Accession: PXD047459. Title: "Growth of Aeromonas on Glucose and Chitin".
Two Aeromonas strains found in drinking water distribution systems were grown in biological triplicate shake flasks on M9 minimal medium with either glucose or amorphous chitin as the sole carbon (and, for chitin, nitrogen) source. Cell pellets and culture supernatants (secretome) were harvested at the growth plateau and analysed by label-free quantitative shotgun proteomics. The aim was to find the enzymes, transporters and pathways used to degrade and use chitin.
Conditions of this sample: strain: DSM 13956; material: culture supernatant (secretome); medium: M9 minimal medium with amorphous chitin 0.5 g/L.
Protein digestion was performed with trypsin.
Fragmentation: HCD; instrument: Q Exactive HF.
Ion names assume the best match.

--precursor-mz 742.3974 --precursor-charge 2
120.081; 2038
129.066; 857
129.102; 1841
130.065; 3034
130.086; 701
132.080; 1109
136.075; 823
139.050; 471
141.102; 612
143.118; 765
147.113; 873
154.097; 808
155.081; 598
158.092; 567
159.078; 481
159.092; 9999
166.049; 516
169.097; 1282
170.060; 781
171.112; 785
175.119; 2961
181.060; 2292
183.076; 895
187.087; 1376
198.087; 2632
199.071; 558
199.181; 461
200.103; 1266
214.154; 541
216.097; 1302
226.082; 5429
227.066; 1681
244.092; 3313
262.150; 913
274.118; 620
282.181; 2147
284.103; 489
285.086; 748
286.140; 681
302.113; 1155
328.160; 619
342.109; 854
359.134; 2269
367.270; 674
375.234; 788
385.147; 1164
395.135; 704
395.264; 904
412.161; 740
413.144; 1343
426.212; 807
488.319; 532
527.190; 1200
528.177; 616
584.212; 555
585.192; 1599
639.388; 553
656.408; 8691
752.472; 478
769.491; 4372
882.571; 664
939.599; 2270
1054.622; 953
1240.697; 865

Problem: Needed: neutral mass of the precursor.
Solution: Result 1482.780 Da; calc: (m/z − 1.00728) × 2.

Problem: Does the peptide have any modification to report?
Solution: No reportable modification.

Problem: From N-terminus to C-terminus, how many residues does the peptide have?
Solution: Residue count: 13.

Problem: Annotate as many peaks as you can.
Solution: 141.10 (internal PA-CO), 143.12 (internal GI-CO), 158.09 (y1-NH3), 159.09 (imm. W), 169.10 (internal PA), 171.11 (internal GI), 175.12 (y1), 216.10 (a2), 226.08 (b2-H2O), 227.07 (b2-NH3), 244.09 (b2), 262.15 (y2), 274.12 (internal DW-CO), 282.18 (internal IPA), 286.14 (internal DGI), 302.11 (internal DW), 359.13 (internal WDG), 375.23 (y3), 395.26 (internal IIPA), 412.16 (b3-H2O), 413.14 (b3-NH3), 488.32 (y4), 527.19 (b4-H2O), 528.18 (b4-NH3), 584.21 (b5-H2O), 585.19 (b5-NH3), 639.39 (y6-NH3), 656.41 (y6), 752.47 (y7-NH3), 769.49 (y7), 882.57 (y8), 939.60 (y9), 1054.62 (y10), 1240.70 (y11)

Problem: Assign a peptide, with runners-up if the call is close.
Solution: {"QDWDGIIPALLSR": "99%"}

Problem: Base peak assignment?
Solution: Ion imm. W is the peak at m/z 159.092: the immonium ion of tryptophan.

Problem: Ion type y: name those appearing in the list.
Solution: y1, y2, y3, y4, y6, y7, y8, y9, y10 and y11.

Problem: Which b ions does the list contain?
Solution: b2.